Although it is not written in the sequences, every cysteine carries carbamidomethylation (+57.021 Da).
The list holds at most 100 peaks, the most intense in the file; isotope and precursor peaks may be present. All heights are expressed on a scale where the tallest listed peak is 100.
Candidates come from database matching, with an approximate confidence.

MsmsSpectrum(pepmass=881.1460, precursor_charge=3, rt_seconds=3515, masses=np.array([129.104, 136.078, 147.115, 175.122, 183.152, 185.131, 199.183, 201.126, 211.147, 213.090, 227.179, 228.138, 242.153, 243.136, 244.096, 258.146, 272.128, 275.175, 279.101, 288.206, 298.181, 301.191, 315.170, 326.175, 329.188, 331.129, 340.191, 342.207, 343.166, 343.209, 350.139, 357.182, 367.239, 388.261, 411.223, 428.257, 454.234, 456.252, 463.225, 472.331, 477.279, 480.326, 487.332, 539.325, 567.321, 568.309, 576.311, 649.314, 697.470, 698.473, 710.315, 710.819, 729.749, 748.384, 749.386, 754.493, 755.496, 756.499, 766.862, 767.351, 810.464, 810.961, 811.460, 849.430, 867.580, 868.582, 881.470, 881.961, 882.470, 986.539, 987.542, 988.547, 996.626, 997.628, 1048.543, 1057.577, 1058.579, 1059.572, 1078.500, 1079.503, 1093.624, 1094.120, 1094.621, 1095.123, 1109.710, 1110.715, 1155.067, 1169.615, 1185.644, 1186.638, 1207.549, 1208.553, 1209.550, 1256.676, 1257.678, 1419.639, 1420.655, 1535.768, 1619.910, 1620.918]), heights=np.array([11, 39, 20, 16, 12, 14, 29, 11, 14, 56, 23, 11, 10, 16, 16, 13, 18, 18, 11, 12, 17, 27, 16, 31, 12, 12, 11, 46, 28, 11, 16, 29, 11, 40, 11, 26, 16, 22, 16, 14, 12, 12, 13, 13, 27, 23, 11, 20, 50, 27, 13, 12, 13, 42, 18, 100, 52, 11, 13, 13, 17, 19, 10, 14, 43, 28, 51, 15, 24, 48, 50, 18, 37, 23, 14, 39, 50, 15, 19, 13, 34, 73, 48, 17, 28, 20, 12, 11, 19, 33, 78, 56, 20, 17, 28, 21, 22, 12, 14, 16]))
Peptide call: RSNYQVTNDEPDILEIGPLVIQK
Conf.: almost certain
Runners-up: none found
Modified residues: none
Monoisotopic mass: 2640.3759 Da
Precursor mass error: +15.2 ppm
Explained intensity: 45%
Cleavages seen: 15 of 22
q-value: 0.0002
Source protein: Response regulator transcription factor (RAK27_15070, A0AAW9JWJ3)
Taxon: Carnobacterium maltaromaticum
Observed mass: 2640.416 Da
Order not shown by the fragments: R1-Q5, N8-D9, P11-D12, P18-L19
Matched peaks: 129.104 is y1-H2O, 136.078 is imm Y, 147.115 is y1, 258.146 is y2-NH3, 275.175 is y2, 315.170 is int(VTN), 326.175 is int(PDI), 329.188 is int(QVT), 331.129 is int(TND), 342.207 is int(DIL), 343.209 is int(DIL) isotope, 367.239 is int(GPLV), 388.261 is y3, 487.332 is y4, 568.309 is int(PDILE), 649.314 is b5, 697.470 is y6, 698.473 is y6 isotope, 710.315 is b12²⁺, 710.819 is b12²⁺ isotope, 748.384 is b6, 749.386 is b6 isotope, 754.493 is y7, 755.496 is y7 isotope, 756.499 is y7 2nd isotope, 766.862 is b13²⁺, 849.430 is b7, 867.580 is y8, 868.582 is y8 isotope, 996.626 is y9, 997.628 is y9 isotope, 1078.500 is b9, 1079.503 is b9 isotope, 1109.710 is y10, 1110.715 is y10 isotope, 1207.549 is b10, 1208.553 is b10 isotope, 1209.550 is b10 2nd isotope, 1419.639 is b12

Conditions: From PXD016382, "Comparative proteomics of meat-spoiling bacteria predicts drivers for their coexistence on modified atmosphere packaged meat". Experimental condition: material: bacterial cells; medium: meat simulation medium; time: exponential growth phase. Enzyme: trypsin. Run on Q Exactive HF-X, fragmented with HCD.